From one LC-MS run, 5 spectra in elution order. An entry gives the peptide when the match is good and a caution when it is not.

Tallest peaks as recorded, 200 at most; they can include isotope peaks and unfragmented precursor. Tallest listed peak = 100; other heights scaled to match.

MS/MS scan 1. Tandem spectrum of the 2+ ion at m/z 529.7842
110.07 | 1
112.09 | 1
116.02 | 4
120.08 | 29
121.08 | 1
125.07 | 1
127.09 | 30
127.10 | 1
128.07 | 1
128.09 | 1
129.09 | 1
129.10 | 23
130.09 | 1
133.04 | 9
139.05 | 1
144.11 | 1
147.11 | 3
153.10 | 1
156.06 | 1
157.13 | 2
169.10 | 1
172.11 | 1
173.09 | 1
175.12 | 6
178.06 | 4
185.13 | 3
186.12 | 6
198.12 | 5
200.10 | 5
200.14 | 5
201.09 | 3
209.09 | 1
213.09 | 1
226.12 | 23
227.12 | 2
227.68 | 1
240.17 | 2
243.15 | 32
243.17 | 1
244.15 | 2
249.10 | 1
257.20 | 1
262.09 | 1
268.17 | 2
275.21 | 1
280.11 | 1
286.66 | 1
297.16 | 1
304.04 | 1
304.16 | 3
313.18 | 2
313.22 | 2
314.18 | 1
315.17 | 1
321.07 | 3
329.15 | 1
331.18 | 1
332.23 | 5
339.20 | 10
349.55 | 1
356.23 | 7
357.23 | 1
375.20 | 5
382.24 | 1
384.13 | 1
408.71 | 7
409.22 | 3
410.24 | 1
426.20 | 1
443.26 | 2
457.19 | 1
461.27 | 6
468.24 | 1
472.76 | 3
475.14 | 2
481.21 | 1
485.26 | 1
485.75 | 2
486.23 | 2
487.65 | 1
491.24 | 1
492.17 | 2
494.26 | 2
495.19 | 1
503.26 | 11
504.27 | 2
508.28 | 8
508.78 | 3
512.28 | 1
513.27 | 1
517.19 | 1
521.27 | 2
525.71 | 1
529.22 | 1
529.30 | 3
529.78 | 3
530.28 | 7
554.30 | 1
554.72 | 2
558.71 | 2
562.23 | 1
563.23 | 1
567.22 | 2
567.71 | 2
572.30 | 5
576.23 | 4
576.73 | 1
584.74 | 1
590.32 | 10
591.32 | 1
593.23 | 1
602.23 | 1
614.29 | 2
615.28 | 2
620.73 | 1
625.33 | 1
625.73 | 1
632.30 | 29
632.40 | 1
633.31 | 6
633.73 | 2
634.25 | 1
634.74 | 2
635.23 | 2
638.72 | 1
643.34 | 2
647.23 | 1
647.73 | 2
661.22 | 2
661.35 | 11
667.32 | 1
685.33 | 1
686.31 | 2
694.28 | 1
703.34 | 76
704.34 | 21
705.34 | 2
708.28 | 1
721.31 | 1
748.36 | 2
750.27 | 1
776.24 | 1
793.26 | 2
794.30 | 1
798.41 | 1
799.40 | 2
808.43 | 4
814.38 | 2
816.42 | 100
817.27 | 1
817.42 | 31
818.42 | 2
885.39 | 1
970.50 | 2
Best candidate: AK[Carbamyl]LAEQAER
Confidence in the match: 85%
Runners-up: none in contention
Elemental formula: C43H75N15O16
Precursor error: +2.1 ppm
Peak labels: y7 at 816.42, y6 at 703.34, b2 at 243.15, y7 iso1 at 817.42, y5 at 632.30, b2-NH3 at 226.12, y6 iso1 at 704.34, y4 at 503.26, b3-NH3 at 339.20, b3 at 356.23, y7++ at 408.71, y1 at 175.12, y5 iso1 at 633.31, int(QA) at 200.10, y3 at 375.20, int(LA) at 185.13, int(AE) at 201.09, p++ at 529.78, y7++ iso1 at 409.22, y2 at 304.16, y8-NH3++ at 485.75, y8-NH3 at 970.50, p-NH3++ at 521.27, y5-H2O at 614.29, y8++ at 494.26, b2-NH3 iso1 at 227.12, y6-NH3 at 686.31, b2 iso1 at 244.15, y4-NH3 at 486.23, y4 iso1 at 504.27, y7 iso2 at 818.42, int(LA-CO) at 157.13, y6 iso2 at 705.34, int(QA-CO) at 172.11, y7-H2O at 798.41, int(AEQ) at 329.15, y6-H2O at 685.33, b3 iso1 at 357.23, b4-NH3 at 410.24, y8-H2O++ at 485.26, immonium R-NH3 at 112.09, int(AE-CO) at 173.09

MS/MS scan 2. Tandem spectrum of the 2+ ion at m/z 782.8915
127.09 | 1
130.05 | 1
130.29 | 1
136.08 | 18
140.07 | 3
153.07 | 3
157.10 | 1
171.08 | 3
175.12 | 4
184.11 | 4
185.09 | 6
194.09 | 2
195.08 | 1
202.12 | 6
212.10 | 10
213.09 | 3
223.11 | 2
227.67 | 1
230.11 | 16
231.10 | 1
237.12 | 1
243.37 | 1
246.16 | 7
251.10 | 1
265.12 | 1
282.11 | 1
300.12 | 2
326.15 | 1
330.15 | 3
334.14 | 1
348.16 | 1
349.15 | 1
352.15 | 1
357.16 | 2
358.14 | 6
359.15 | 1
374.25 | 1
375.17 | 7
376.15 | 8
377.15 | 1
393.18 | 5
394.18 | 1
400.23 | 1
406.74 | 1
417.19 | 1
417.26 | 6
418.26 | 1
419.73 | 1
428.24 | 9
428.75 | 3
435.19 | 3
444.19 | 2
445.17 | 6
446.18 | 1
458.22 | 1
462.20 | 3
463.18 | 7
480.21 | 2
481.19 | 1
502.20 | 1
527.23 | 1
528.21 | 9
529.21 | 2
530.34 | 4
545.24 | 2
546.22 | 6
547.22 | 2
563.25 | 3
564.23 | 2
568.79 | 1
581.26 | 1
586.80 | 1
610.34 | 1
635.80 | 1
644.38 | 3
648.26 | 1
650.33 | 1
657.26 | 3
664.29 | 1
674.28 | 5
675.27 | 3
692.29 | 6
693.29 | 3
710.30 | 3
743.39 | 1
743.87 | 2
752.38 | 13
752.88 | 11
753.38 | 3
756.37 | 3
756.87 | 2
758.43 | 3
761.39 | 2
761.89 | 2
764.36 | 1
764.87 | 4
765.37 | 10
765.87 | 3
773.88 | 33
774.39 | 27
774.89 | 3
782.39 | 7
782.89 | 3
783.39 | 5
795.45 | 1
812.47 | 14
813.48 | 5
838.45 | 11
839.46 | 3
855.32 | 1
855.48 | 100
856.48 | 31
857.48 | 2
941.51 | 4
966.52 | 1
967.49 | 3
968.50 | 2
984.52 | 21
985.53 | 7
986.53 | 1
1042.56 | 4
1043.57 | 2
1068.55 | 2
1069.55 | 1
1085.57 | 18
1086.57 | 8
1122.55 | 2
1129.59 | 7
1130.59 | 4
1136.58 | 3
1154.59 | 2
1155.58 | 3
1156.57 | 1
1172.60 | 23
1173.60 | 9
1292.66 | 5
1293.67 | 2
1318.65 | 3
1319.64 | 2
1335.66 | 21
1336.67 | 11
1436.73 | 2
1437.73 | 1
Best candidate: QTYSTEPNNLK[Carbamyl]AR
Confidence in the match: 90%
Runners-up: none in contention
Elemental formula: C65H105N21O24
Precursor error: +2.8 ppm
Source protein: Large ribosomal subunit protein eL28 (RPL28, P46779)
Peak labels: y7 at 855.48, p-H2O++ at 773.88, y7 iso1 at 856.48, p-H2O++ iso1 at 774.39, y10 at 1172.60, y11 at 1335.66, y8 at 984.52, immonium Y at 136.08, y9 at 1085.57, b2 at 230.11, y7-NH3 at 838.45, y11 iso1 at 1336.67, b2-H2O at 212.10, y7++ at 428.24, y10 iso1 at 1173.60, b3-NH3 at 376.15, y9 iso1 at 1086.57, b3-H2O at 375.17, y8 iso1 at 985.53, b4-NH3 at 463.18, y2 at 246.16, a2 at 202.12, b6-H2O at 692.29, y3 at 417.26, p++ iso1 at 783.39, b3 at 393.18, y1 at 175.12, y4 at 530.34, b5-H2O at 563.25, y7-NH3 iso1 at 839.46, y8-NH3 at 967.49, b2-NH3 at 213.09, y7++ iso1 at 428.75, p++ at 782.89, b4-H2O at 462.20, p-H2O++ iso2 at 774.89, y10-NH3 at 1155.58, y5 at 644.38, y6 at 758.43, b6-H2O iso1 at 693.29, b6 at 710.30, y9-NH3 at 1068.55, int(YS-CO) at 223.11, b4 at 480.21, y10-H2O at 1154.59, y12 at 1436.73, b5-NH3 at 564.23, y7 iso2 at 857.48, y8-NH3 iso1 at 968.50, y12 iso1 at 1437.73, y7-NH3++ at 419.73, int(YS) at 251.10, y9-NH3 iso1 at 1069.55, int(YSTE) at 481.19, b3-NH3 iso1 at 377.15, int(TYS-H2O) at 334.14, int(TY-CO) at 237.12, y3 iso1 at 418.26, b5 at 581.26, int(PNN) at 326.15, y3-NH3 at 400.23, int(TY) at 265.12, y8 iso2 at 986.53, int(TE) at 231.10, int(PNNLK[Carbamyl]) at 610.34, y10++ at 586.80, int(TYS) at 352.15, b3 iso1 at 394.18

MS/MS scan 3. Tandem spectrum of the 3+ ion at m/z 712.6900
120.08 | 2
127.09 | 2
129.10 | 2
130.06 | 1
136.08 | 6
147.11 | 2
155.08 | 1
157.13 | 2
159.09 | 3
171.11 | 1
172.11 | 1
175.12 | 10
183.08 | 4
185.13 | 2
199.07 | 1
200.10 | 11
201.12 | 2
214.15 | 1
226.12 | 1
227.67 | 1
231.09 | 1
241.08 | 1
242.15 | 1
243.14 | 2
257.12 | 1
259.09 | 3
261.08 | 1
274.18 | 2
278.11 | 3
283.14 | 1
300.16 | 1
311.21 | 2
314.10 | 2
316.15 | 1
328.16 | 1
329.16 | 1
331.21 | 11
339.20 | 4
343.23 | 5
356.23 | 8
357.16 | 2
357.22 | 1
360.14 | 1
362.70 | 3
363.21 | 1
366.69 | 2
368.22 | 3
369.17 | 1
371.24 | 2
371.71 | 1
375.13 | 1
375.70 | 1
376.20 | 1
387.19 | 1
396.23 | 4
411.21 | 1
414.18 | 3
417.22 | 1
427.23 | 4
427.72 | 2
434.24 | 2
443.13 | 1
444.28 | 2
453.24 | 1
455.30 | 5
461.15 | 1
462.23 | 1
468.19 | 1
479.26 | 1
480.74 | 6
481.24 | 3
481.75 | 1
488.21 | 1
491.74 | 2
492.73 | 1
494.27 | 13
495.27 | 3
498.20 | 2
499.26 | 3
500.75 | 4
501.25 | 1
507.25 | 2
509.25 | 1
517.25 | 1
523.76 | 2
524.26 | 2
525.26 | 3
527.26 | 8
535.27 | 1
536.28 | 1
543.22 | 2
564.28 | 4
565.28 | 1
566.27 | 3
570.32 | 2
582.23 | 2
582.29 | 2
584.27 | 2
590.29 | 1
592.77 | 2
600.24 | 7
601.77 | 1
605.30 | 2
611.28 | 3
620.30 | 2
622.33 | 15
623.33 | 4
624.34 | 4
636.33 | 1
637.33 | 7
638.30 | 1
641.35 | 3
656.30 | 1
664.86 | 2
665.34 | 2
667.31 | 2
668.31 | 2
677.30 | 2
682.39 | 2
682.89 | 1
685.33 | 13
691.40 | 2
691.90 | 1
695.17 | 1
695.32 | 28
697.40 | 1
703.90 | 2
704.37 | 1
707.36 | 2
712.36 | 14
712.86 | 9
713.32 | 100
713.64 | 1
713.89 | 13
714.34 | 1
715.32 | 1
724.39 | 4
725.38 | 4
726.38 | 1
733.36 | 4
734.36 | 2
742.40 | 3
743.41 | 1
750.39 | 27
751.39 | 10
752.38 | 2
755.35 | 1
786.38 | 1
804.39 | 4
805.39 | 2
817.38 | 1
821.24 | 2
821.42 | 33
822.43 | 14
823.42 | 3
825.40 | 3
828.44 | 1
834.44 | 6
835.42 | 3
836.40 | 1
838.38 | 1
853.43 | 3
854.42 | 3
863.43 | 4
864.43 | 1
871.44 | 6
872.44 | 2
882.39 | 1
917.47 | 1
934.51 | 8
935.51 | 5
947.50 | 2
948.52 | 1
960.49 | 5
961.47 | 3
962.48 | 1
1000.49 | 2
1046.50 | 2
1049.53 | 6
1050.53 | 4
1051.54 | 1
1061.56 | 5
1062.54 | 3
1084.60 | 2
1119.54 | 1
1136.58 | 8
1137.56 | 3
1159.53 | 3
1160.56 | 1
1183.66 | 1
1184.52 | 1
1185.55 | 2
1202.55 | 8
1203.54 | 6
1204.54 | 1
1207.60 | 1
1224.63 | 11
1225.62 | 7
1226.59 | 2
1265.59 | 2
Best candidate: LAK[Carbamyl]VDATEESDLAQQYGVR
Confidence in the match: 80%
Runners-up: [Carbamyl]-LAKVDATEESDLAQQYGVR (10%)
Source protein: Protein disulfide-isomerase (P4HB, P07237)
Peak labels for the first candidate: y7 at 821.42, y6 at 750.39, y5 at 622.33, y7 iso1 at 822.43, y4 at 494.27, b13-NH3++ at 685.33, int(AQ) at 200.10, y3 at 331.21, y6 iso1 at 751.39, y1 at 175.12, y8 at 934.51, b11 at 1202.55, b3 at 356.23, y10 at 1136.58, y9 at 1049.53, immonium Y at 136.08, b8 at 871.44, b4 at 455.30, y8 iso1 at 935.51, b7-H2O at 724.39, b8-H2O++ at 427.23, y5 iso1 at 623.33, b3-NH3 at 339.20, y9 iso1 at 1050.53, b9++ at 500.75, y5 iso2 at 624.34, y6-NH3 at 733.36, y7-NH3 at 804.39, b7-NH3 at 725.38, b6 at 641.35, b7-H2O++ at 362.70, int(EE) at 259.09, b7 at 742.40, b8-H2O at 853.43, b8-H2O iso1 at 854.42, b8-NH3++ at 427.72, y5-NH3 at 605.30, b2 at 185.13, b5 at 570.32, int(AK[Carbamyl]) at 243.14, y2 at 274.18, b8 iso1 at 872.44, a2 at 157.13, y6-NH3 iso1 at 734.36, b11-H2O++ at 592.77, b9 at 1000.49, b9-H2O++ at 491.74, y8-NH3 at 917.47, int(TE) at 231.09, int(EE-H2O) at 241.08, int(SDL) at 316.15, b11++ at 601.77, y7++ at 411.21, int(EESD) at 461.15, y9 iso2 at 1051.54, int(DLA) at 300.16, int(VDAT) at 387.19, y10-NH3 at 1119.54, b7++ at 371.71, y6++ at 375.70, b7-NH3 iso1 at 726.38, int(AQ-CO) at 172.11

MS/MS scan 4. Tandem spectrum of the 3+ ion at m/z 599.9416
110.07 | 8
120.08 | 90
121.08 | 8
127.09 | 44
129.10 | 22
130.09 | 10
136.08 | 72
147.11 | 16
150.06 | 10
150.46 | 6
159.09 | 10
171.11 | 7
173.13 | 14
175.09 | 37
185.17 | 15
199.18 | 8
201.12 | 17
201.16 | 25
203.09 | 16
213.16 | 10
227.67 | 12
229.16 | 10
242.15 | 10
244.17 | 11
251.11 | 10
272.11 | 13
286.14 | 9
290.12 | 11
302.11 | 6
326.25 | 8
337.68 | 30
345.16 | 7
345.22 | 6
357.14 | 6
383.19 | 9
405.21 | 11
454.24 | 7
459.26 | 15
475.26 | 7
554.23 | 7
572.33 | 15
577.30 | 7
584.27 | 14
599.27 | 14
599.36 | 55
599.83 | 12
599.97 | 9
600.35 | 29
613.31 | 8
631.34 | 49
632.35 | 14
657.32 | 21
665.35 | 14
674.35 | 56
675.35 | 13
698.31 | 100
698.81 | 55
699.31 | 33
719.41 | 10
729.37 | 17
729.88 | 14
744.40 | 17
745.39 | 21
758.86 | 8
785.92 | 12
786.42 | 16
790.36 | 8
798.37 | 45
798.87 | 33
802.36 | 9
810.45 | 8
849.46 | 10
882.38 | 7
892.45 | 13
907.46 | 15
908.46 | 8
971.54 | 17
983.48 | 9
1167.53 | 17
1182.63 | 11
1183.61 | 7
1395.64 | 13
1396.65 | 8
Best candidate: AMSIPMWVDNVQC[Carbamidomethyl]PK + a sodium ion in place of a proton (+21.982 Da) (site open)
Confidence in the match: 90%
Runners-up: none in contention
Source protein: Scavenger receptor cysteine-rich type 1 protein M130 (CD163, Q86VB7)
Peak labels: y11++ at 698.31, y11++ iso1 at 698.81, y13++ at 798.37, a2 at 175.09, y11++ iso2 at 699.31, y13++ iso1 at 798.87, y1-H2O at 129.10, y9 at 1167.53, b2 at 203.09, y1 at 147.11, y9++ at 584.27, b3-H2O at 272.11, b3 at 290.12, y2 at 244.17, immonium W at 159.09, y1-NH3 at 130.09, y7 at 882.38

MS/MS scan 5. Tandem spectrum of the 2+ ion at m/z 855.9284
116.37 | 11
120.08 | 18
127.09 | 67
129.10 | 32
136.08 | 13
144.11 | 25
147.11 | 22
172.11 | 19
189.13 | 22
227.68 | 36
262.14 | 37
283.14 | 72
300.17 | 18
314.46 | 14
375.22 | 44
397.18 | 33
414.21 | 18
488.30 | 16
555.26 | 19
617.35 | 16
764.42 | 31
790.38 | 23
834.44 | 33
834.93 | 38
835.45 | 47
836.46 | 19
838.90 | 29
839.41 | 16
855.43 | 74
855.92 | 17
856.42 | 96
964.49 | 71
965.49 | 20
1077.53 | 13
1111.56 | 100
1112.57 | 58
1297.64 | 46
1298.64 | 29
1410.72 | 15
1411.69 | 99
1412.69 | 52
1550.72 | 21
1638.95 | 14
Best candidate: K[Carbamyl]QNWFEAFEILDK
Confidence in the match: 80%
Runners-up: [Carbamyl]-KQNWFEAFEILDK (10%)
Source protein: Probable serine carboxypeptidase CPVL (CPVL, Q9H3G5)
Peak labels for the first candidate: y9 at 1111.56, y11 at 1411.69, b2-NH3 at 283.14, y8 at 964.49, y9 iso1 at 1112.57, y11 iso1 at 1412.69, y7 at 835.45, y10 at 1297.64, y3 at 375.22, y2 at 262.14, b3-NH3 at 397.18, y1-H2O at 129.10, y6 at 764.42, y10 iso1 at 1298.64, a1 at 144.11, y1 at 147.11, y8 iso1 at 965.49, y7 iso1 at 836.46, b2 at 300.17, b3 at 414.21, immonium F at 120.08, y5 at 617.35, y4 at 488.30

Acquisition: The sample comes from Homo sapiens. Proteomic analysis of colon biopsy tissue from ulcerative colitis patients, comparing responders and non-responders to infliximab, and severe versus mild disease without infliximab history. The aim is to identify candidate drug targets and predictors of non-response to infliximab. Sample conditions: material: colon biopsy tissue; clinical group: severe ulcerative colitis; treatment: none (no infliximab history). The protease used was trypsin. The instrument was Orbitrap Exploris 480, and the fragmentation method was HCD.